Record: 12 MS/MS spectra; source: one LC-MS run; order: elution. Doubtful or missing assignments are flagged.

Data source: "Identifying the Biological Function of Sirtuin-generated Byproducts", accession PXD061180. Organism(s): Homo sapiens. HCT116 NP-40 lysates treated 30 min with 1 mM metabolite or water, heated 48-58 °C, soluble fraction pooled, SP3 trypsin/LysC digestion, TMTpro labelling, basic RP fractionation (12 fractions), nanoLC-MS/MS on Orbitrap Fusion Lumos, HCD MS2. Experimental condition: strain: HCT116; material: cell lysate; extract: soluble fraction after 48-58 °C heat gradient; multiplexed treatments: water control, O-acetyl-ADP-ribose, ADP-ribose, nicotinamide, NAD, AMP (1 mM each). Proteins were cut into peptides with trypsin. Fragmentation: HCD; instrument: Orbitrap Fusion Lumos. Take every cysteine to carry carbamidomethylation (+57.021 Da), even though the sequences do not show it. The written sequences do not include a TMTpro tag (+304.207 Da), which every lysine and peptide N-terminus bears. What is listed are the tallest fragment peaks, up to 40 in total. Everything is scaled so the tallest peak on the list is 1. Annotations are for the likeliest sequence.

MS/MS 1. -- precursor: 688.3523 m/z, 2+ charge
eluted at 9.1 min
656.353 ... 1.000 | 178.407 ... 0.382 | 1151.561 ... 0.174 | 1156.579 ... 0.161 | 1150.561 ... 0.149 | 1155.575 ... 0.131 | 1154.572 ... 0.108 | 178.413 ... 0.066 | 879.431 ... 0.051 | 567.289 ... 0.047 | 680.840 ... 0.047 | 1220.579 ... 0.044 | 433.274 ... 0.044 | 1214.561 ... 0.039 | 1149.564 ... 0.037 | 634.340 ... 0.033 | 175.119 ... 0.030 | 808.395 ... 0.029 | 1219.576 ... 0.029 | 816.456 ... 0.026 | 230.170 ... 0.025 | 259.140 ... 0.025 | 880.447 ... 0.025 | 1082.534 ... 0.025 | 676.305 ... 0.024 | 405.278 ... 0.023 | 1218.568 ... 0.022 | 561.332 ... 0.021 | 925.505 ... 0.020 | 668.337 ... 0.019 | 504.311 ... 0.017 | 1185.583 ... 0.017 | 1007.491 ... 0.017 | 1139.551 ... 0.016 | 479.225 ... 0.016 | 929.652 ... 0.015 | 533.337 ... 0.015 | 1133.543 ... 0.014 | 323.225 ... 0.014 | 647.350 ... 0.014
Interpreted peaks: y1 +R (175.12), y5 (567.29), y6 +T (668.34), b1 +Q (433.27), b6 (880.45), y2-NH3 (259.14), y4-NH3 (479.23), b8-H2O (1082.53), a1 (405.28)
Peptide call: QSGMTAYGTR (strong, 90%)

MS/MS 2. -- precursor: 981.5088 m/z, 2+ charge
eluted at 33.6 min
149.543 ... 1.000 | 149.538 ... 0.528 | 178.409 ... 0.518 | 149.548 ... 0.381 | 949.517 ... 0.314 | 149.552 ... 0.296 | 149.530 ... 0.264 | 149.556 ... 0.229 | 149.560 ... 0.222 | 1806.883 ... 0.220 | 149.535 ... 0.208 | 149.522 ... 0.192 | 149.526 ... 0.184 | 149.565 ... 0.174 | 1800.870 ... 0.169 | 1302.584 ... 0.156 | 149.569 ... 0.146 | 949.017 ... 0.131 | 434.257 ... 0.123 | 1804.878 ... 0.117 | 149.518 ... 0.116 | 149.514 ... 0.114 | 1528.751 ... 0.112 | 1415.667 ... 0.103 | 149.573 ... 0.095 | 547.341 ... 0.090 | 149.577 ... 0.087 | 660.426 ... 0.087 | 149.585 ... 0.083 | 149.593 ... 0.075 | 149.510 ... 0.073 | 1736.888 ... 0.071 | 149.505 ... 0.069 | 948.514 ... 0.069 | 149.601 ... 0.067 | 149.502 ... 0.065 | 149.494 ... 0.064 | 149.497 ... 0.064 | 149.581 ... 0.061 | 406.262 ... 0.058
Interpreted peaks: y13 (1302.58), y14 +L (1415.67), y15 +I (1528.75), b1 +E (434.26), b2 +I (547.34), b3 +L (660.43), a1 (406.26)
Peptide call: EILGTAQSVGCNVD[Dehydrated]GR (very weak, 15%); or EILGT[Dehydrated]AQSVGCNVDGR (very weak, 10%); or EILGTAQS[Dehydrated]VGCNVDGR (very weak, 10%)

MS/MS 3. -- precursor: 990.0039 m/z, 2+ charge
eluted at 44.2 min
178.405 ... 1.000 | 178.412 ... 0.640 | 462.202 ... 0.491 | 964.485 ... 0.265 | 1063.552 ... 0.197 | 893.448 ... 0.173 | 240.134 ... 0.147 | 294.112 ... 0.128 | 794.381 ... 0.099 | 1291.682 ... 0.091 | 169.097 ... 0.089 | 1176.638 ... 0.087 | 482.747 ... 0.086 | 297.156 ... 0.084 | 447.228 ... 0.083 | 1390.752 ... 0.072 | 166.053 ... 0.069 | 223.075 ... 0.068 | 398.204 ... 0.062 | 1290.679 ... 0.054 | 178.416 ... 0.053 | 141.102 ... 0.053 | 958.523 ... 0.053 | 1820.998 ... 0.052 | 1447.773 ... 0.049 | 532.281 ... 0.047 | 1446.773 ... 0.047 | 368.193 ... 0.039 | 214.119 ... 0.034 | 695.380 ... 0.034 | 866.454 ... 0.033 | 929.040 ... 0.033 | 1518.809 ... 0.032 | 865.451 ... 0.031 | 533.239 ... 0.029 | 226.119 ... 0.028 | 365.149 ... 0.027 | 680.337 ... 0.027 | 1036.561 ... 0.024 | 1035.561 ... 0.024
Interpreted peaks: y1 +M[Oxidation] (166.05), y2 +G (223.08), y3 +A (294.11), y4 +A (365.15), y5 +P (462.20), y6 +A (533.24), b3 +TNC (680.34), b4 +N (794.38), b5 +V (893.45), b6 +A (964.49), b7 +V (1063.55), b8 +I (1176.64), b9 +N (1290.68), b11 +VG (1446.77), y5-CH4SO (398.20), a5 (865.45), a7 (1035.56), int. GAP (226.12), int. APA (240.13), int. GAPA (297.16), a5 M+1 (866.45), a7 M+1 (1036.56), b11 M+1 (1447.77)
Peptide call: TNCNVAVINVGAPAAGM[Oxidation] (very strong, 99%)

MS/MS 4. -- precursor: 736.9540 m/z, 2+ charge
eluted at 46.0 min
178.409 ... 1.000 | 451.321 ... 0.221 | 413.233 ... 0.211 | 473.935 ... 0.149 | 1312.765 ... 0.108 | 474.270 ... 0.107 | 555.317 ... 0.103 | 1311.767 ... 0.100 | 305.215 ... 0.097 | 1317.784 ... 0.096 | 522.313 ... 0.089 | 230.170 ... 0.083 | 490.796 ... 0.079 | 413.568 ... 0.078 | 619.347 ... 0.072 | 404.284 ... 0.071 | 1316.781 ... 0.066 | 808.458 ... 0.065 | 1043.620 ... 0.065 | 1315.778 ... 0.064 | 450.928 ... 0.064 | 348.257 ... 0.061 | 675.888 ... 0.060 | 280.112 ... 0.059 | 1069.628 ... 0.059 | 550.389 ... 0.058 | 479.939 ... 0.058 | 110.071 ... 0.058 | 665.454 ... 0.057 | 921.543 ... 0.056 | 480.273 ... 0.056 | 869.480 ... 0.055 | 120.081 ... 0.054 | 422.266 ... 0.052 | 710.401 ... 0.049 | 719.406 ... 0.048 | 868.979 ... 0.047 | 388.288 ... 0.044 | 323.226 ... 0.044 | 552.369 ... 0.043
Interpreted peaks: y1 +K (451.32), y2 +T (552.37), y3 +L (665.45), y7 (1069.63), b1 +V (404.28), b5 (808.46), b6 +L (921.54), intact tag (305.22)
Peptide call: VSSMVLTK (weak, 55%)

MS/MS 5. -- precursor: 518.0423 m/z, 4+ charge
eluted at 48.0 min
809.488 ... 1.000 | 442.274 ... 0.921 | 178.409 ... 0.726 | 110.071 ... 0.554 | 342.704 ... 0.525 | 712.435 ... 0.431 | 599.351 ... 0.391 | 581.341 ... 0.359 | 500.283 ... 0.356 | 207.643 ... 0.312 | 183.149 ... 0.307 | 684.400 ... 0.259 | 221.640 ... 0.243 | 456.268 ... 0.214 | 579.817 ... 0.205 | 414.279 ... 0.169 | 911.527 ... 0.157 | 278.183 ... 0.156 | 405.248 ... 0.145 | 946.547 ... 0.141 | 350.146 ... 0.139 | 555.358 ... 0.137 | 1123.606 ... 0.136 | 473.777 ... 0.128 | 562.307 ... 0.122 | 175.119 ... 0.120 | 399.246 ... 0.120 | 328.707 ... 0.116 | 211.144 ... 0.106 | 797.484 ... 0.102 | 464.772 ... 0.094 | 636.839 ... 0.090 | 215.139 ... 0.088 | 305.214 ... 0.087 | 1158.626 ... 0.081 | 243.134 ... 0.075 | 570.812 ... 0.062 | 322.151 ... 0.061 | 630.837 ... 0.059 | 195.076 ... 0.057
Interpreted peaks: y1 +R (175.12), y4 +ET[Dehydrated]L (500.28), y5 +V (599.35), y6 +I (712.44), y7 +P (809.49), y7²⁺ (405.25), y8 +H (946.55), y8²⁺ (473.78), y10 +PD (1158.63), y10²⁺ (579.82), y11²⁺ +N (636.84), b1 +H (442.27), b1²⁺ (221.64), b2 +L (555.36), b2²⁺ (278.18), b3 +E (684.40), b3²⁺ (342.70), b4 +I (797.48), b4²⁺ (399.25), b5 +N (911.53), b5²⁺ (456.27), b7 +PD (1123.61), b7²⁺ (562.31), b8²⁺ +H (630.84), y5-H2O (581.34), y8-H2O²⁺ (464.77), y10-H2O²⁺ (570.81), a1 (414.28), int. PI-CO (183.15), int. PI (211.14), int. LE-CO (215.14), int. LE (243.13), int. PDH (350.15), immonium H (110.07), intact tag (305.21)
Peptide call: HLEINPDHPIVET[Dehydrated]LR (weak, 50%); or HLEINPDHPIVE[Dehydrated]TLR (very weak, 35%)

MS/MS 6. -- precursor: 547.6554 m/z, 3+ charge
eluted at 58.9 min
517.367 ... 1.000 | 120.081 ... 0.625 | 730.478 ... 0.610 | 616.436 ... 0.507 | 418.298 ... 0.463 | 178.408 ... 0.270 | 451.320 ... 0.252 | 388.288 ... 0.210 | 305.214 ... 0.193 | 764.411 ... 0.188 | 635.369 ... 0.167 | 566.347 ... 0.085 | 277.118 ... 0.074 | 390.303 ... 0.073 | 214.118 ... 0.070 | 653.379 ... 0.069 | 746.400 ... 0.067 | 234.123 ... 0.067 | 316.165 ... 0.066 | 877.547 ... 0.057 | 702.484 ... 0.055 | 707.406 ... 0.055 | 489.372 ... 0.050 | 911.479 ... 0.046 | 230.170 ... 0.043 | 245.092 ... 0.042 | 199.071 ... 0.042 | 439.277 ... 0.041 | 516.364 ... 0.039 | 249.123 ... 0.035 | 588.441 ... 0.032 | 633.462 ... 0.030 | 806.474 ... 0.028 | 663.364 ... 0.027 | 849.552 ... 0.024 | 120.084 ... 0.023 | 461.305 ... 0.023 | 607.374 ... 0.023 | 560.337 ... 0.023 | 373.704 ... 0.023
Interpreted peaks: y1 +K (451.32), y2 +D (566.35), y3 +S (653.38), y4 +E[Dehydrated] (764.41), y5 +F (911.48), b1 +L (418.30), b2 +V (517.37), b3 +V (616.44), b4 +N (730.48), b5 +F (877.55), y3-H2O (635.37), y4-H2O (746.40), y4-H2O²⁺ (373.70), a1 (390.30), a2 (489.37), a3 (588.44), a4 (702.48), a5 (849.55), int. E[Dehydrated]S (199.07), int. VN (214.12), immonium F (120.08), intact tag (305.21)
Peptide call: LVVNFE[Dehydrated]SDK (moderate, 65%); or LVVNFES[Dehydrated]DK (very weak, 25%)

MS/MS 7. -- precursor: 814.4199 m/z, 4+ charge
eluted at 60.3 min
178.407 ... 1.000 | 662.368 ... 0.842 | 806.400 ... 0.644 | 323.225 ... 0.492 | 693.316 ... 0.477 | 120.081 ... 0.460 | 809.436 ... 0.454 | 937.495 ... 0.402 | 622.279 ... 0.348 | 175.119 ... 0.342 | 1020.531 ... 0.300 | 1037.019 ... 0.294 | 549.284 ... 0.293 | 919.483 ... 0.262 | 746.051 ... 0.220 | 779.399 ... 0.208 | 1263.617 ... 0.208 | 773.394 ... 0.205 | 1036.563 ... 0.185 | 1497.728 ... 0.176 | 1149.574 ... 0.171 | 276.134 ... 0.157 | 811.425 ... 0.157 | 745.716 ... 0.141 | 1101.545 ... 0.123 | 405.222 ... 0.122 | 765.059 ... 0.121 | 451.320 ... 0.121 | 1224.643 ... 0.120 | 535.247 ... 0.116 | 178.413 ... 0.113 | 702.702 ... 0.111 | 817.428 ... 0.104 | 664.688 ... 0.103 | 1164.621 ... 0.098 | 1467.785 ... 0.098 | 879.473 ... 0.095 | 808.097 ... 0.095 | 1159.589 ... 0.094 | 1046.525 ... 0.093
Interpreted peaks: y1 +R (175.12), y9 (1046.53), b2 +DE (549.28), b3 +L (662.37), b4 +F (809.44), b10 (1497.73), immonium F (120.08)
Peptide call: DELFALEQSCAQVVLQAANERNVSTR picked at isotope +2 (very weak, 25%); or DELFALEQSCAQVVLQAANERN[Deamidated]VSTR picked at isotope +1 (very weak, 15%); or DELFALEQSCAQVVLQAAN[Deamidated]ERNVSTR picked at isotope +1 (very weak, 5%)

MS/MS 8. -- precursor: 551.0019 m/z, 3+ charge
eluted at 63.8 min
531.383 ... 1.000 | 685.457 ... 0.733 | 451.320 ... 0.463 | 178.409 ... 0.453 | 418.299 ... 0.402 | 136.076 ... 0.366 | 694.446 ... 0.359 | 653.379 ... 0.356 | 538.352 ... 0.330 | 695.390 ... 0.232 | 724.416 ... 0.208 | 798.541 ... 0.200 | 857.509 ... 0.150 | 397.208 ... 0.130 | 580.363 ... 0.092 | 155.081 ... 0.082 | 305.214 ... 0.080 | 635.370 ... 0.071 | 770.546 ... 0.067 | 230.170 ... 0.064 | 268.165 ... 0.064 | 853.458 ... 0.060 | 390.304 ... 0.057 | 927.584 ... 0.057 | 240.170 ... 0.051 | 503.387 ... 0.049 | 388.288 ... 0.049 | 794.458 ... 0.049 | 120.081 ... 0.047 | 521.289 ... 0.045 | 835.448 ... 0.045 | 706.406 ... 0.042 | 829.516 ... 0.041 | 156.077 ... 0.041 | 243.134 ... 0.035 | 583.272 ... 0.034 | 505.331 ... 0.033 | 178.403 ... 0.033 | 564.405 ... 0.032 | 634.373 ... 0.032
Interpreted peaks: y1 +K (451.32), y2 +S (538.35), y3 +D (653.38), y4 +A (724.42), y5 +E (853.46), b1 +L (418.30), b2 +L (531.38), b4 +PG (685.46), b5 +L (798.54), b6 +E (927.58), y3-H2O (635.37), y4-H2O (706.41), y5-H2O (835.45), a1 (390.30), a2 (503.39), a5 (770.55), int. PG (155.08), int. LE (243.13), int. LPG (268.17), int. PGLE (397.21), int. PGLEAD (583.27), intact tag (305.21)
Peptide call: LLPGLEADSK (very strong, 99%)

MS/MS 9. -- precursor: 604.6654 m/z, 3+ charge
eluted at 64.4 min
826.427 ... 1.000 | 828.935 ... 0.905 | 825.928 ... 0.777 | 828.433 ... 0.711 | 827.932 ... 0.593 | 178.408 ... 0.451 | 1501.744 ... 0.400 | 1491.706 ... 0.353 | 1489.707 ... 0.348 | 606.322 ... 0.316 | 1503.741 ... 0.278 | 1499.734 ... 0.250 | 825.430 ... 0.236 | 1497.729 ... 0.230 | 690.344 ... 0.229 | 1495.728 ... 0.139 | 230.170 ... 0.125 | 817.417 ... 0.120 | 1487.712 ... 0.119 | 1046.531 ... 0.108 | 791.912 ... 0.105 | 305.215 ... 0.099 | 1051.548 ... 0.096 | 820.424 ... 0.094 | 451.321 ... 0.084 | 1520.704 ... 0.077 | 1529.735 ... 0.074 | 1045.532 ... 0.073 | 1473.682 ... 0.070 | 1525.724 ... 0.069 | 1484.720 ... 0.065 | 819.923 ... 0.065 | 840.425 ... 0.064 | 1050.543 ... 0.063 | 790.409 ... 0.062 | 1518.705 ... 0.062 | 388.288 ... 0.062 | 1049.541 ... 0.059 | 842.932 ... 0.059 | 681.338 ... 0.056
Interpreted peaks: -
Peptide call: no peptide assigned

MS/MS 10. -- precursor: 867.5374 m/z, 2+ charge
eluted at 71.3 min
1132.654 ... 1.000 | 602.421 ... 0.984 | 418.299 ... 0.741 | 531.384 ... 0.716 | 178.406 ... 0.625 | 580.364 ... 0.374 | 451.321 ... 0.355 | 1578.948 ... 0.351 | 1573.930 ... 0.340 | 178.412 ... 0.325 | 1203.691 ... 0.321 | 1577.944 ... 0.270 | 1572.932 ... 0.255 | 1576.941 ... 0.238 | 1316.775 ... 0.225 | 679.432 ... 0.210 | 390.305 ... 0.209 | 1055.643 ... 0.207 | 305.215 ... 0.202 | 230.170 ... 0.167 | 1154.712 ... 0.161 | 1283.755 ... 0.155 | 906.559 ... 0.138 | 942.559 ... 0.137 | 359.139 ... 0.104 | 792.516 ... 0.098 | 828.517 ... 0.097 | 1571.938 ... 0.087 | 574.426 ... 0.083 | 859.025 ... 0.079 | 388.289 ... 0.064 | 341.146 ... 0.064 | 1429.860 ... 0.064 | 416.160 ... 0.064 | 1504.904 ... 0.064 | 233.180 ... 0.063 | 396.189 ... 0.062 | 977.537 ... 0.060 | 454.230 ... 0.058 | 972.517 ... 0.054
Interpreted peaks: y1 +K (451.32), y2 +E (580.36), y3 +V (679.43), y4 +L (792.52), y5 +N (906.56), y7 +PE (1132.65), y8 +A (1203.69), y9 +L (1316.78), b1 +L (418.30), b2 +L (531.38), b3 +A (602.42), b5 +PE (828.52), b6 +N (942.56), b7 +L (1055.64), b8 +V (1154.71), b9 +E (1283.76), a1 (390.31), a3 (574.43), p-NH3²⁺ (859.03), int. PEN (341.15), int. PENL (454.23), intact tag (305.22)
Peptide call: LLAPENLVEK (very strong, 99%)

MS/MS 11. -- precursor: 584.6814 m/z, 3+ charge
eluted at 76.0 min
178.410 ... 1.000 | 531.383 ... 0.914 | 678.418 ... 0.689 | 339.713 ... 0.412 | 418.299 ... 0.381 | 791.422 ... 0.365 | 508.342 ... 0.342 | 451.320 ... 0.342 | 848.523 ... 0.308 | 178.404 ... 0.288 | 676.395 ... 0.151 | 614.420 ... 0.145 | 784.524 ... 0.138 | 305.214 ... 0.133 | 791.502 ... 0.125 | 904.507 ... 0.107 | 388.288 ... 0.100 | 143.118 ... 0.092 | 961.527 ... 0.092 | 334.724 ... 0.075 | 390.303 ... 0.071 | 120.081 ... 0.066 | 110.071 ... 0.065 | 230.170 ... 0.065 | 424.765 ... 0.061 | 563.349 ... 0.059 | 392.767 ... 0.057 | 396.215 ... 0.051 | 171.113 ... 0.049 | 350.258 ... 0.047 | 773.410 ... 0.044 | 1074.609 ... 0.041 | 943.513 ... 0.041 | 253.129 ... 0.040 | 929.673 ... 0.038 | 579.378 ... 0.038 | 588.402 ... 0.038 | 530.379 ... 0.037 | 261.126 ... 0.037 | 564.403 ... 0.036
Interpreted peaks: y1 +K (451.32), y2 +G (508.34), y3 +A (579.38), y4 +N[Ammonia-loss] (676.40), y5 +D (791.42), y5²⁺ (396.22), y6 +L (904.51), y7 +G (961.53), y8 +L (1074.61), b1 +L (418.30), b2 +L (531.38), b3 +M[Oxidation] (678.42), b4 +L (791.50), b5 +G (848.52), y5-H2O (773.41), y7-H2O (943.51), b3-CH4SO (614.42), b5-CH4SO (784.52), a1 (390.30), p-CH4SO³⁺ (563.35), int. LG-CO (143.12), int. LG (171.11), int. LM[Oxidation] (261.13), intact tag (305.21)
Peptide call: LLM[Oxidation]LGLDN[Ammonia-loss]AGK (moderate, 75%)

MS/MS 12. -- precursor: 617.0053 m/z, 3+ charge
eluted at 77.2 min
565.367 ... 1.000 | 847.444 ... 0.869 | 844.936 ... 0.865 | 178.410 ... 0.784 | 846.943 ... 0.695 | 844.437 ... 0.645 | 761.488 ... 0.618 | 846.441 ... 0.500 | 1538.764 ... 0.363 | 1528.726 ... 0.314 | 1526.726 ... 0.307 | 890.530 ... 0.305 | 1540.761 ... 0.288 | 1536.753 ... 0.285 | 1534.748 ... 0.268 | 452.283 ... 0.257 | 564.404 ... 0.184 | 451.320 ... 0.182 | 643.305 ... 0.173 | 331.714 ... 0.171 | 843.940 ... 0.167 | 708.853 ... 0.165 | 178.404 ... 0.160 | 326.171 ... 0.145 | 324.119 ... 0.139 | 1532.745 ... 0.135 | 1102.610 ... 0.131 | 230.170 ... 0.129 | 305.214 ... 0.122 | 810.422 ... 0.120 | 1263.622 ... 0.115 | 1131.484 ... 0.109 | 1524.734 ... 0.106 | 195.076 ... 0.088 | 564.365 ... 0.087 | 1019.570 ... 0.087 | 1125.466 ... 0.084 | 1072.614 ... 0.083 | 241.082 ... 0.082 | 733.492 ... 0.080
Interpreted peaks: y1 +K (451.32), y2 +L (564.40), b1 +F (452.28), b6 (1019.57), intact tag (305.21)
Peptide call: FAYGYIEDLK plus a sodium ion in place of a proton (+21.982 Da), site not determined (weak, 40%)